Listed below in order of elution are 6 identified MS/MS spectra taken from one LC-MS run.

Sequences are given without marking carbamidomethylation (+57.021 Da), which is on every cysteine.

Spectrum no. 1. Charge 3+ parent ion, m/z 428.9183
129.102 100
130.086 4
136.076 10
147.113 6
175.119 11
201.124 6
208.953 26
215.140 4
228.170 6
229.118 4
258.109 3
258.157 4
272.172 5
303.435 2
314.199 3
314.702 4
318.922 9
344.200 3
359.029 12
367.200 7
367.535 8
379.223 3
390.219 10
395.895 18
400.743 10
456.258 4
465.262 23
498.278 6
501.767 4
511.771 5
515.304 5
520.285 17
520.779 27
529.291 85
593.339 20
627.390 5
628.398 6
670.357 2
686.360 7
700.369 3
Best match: VKQEIATPSRR
Match confidence: 99%
Alternatives: none
Mass error: +1.6 ppm
Cleavages seen: 7 of 10
Order not fixed by the main ion series: A6-T7, P8-R10
Peak assignments: [(175.119, "y1"), (228.170, "b2"), (258.109, "QE internal"), (258.157, "y4++"), (344.200, "y6++"), (395.895, "y10+++"), (400.743, "y7++"), (456.258, "y8-H2O++"), (465.262, "y8++"), (498.278, "y4-NH3"), (515.304, "y4"), (520.285, "y9-H2O++"), (520.779, "y9-NH3++"), (529.291, "y9++"), (593.339, "y10++"), (670.357, "y6-NH3")]

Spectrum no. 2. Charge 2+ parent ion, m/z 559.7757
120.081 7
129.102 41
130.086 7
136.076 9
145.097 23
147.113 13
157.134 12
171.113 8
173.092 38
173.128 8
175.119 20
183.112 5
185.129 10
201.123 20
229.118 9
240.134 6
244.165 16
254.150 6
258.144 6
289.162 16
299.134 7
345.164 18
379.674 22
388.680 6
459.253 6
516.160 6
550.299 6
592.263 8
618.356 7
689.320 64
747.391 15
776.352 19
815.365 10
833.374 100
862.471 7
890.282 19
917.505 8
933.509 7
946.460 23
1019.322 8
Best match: TAIGSPTSDGGR
Match confidence: 99%
Alternatives: none
Mass error: +0.4 ppm
Cleavages seen: 7 of 11
Order not fixed by the main ion series: T1-A2, T7-D9
Peak assignments: [(145.097, "a2"), (157.134, "AI-CO internal"), (171.113, "IG internal"), (173.092, "b2"), (175.119, "y1"), (185.129, "AI internal"), (240.134, "IGS-H2O internal"), (258.144, "IGS internal"), (289.162, "y3"), (345.164, "y7++"), (379.674, "y8-H2O++"), (388.680, "y8++"), (592.263, "y6"), (689.320, "y7"), (776.352, "y8"), (815.365, "y9-H2O"), (833.374, "y9"), (946.460, "y10")]

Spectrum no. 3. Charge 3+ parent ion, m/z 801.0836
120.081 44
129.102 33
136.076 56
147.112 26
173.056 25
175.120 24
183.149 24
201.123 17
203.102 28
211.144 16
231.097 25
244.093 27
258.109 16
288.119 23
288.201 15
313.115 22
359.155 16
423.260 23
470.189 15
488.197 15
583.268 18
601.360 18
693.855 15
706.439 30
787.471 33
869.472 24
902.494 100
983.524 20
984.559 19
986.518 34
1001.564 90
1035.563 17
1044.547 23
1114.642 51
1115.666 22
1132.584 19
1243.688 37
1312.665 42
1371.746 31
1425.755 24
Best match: DGASVSFAQIIGGYSAIEQGFKR
Match confidence: 90%
Alternatives: none
Mass error: +9.0 ppm
Cleavages seen: 8 of 22
Order not fixed by the main ion series: D1-G2, S4-V5, S6-F7, A8-I10, G12-Y14, S15-K22
Peak assignments: [(120.081, "imm(F)"), (136.076, "imm(Y)"), (173.056, "b2"), (175.120, "y1"), (244.093, "b3"), (313.115, "b4-H2O"), (869.472, "y16++"), (986.518, "y18++"), (1035.563, "y9"), (1312.665, "y12"), (1425.755, "y13")]

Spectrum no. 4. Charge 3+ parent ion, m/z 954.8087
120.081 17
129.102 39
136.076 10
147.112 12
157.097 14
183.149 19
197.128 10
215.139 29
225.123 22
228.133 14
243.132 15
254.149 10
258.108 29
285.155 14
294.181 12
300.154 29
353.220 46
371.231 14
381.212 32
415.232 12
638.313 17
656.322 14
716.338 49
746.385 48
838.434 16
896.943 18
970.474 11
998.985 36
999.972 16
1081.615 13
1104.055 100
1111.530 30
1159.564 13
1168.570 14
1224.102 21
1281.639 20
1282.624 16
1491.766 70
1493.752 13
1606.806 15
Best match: ELGVQEPIGFWDPLGLSADKDEATFK
Match confidence: 99%
Alternatives: none
Mass error: -2.8 ppm
Cleavages seen: 14 of 25
Order not fixed by the main ion series: E1-L2, V4-Q5, P7-I8, P13-L14, G15-L16, S17-D19, K20-T24
Peak assignments: [(120.081, "imm(F)"), (129.102, "y1-H2O"), (147.112, "y1"), (157.097, "GV internal"), (215.139, "a2"), (225.123, "b2-H2O"), (228.133, "VQ internal"), (243.132, "b2"), (258.108, "QE internal"), (285.155, "GVQ internal"), (294.181, "y2"), (300.154, "b3"), (371.231, "LGLS internal"), (381.212, "b4-H2O"), (415.232, "PIGF internal"), (638.313, "b6-H2O"), (656.322, "b6"), (716.338, "PIGFWD internal"), (746.385, "y14++"), (838.434, "y7"), (896.943, "y16++"), (970.474, "y17++"), (998.985, "y18++"), (1104.055, "y20++"), (1111.530, "y10"), (1159.564, "y21-H2O++"), (1168.570, "y21++"), (1224.102, "y22-NH3++"), (1281.639, "y12"), (1491.766, "y14"), (1606.806, "y15")]

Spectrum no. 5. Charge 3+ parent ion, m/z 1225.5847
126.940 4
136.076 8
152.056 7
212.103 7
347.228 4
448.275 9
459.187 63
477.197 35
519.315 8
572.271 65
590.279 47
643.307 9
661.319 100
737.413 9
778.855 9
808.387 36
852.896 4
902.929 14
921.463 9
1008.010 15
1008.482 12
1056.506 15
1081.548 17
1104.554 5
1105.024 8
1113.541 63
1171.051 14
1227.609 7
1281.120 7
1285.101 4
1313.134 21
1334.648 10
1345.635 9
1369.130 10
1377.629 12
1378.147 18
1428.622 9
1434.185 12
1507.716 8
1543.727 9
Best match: (-17.03)-QTYTLAFIEGNLDPNPITFKEQDGM(+15.99)DFAATTVK
Match confidence: 90%
Alternatives: none
Mass error: -4.8 ppm
Cleavages seen: 18 of 32
Order not fixed by the main ion series: Q1-T4, G10-N11, P14-N15, P16-I17, T18-F19, E21-D23, G24-D26, F27-A28, T31-K33
Peak assignments: [(136.076, "imm(Y)"), (212.103, "PN internal"), (347.228, "y3"), (448.275, "y4"), (459.187, "b4-H2O"), (477.197, "b4"), (519.315, "y5"), (572.271, "b5-H2O"), (590.279, "b5"), (643.307, "b6-H2O"), (661.319, "b6"), (737.413, "y7"), (778.855, "y14++"), (808.387, "b7"), (902.929, "y16++"), (921.463, "b8"), (1008.010, "y18++"), (1056.506, "y10"), (1104.554, "y20-H2O++"), (1105.024, "y20-NH3++"), (1113.541, "y20++"), (1171.051, "y21++"), (1227.609, "y22++"), (1281.120, "y24-CH4SO++"), (1313.134, "y24++"), (1334.648, "b12"), (1369.130, "y25-NH3++"), (1377.629, "y25++"), (1428.622, "y13"), (1434.185, "y26++"), (1507.716, "y27++")]

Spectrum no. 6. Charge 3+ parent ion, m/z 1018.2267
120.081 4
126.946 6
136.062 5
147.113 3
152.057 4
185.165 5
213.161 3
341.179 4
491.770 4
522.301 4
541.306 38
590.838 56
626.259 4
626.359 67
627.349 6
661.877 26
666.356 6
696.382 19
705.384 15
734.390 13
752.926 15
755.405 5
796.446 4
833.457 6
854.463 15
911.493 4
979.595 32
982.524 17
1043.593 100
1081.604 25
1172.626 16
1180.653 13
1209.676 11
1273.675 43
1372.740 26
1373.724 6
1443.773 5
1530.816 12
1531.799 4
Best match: VIGAASQGAVGAVVAASLSAVTEPLVNNM(+15.99)LVK
Match confidence: 99%
Alternatives: none
Mass error: -1.8 ppm
Cleavages seen: 17 of 31
Order not fixed by the main ion series: V1-I2, G3-Q7, G8-A9, A15-L18, P24-L25, N27-V31
Peak assignments: [(147.113, "y1"), (185.165, "a2"), (213.161, "b2"), (522.301, "y9++"), (627.349, "b7"), (666.356, "b8-H2O"), (734.390, "y6"), (755.405, "b9"), (833.457, "y7"), (854.463, "b10"), (911.493, "b11"), (979.595, "y9-CH4SO"), (982.524, "b12"), (1043.593, "y9"), (1081.604, "b13"), (1172.626, "y10"), (1180.653, "b14"), (1209.676, "y11-CH4SO"), (1273.675, "y11"), (1372.740, "y12"), (1443.773, "y13"), (1530.816, "y14")]

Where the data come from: The proteins underwent trypsin digestion. Peptide fragmentation: HCD.